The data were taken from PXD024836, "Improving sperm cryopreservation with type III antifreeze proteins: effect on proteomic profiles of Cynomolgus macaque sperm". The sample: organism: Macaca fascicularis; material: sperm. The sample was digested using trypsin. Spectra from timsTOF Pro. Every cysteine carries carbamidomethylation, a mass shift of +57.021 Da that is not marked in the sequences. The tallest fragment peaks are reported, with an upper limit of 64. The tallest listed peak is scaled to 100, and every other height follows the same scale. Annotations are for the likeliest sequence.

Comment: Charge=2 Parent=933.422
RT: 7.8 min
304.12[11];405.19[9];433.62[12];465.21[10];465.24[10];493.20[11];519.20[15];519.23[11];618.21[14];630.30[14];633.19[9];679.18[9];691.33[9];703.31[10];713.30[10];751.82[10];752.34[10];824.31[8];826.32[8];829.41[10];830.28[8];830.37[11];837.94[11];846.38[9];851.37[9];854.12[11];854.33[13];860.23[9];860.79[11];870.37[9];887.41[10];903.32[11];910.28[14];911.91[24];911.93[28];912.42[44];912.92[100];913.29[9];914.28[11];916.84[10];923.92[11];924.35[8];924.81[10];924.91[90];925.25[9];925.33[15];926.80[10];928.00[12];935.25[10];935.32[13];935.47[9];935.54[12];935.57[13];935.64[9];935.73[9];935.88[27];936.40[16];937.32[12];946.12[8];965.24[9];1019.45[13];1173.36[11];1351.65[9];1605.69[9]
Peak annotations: 924.91 [precursor-17(2+)]; 630.30 [y5-17]; 1019.45 [y8]; 830.37 [b7-17]; 519.23 [b4]; 887.41 [y7-18]; 851.37 [b14-18(2+)]; 1605.69 [b13]
Matches: {"MK(carb)TDSLQNEEKEENK": 0.30}
Precursor neutral mass: 1864.829 Da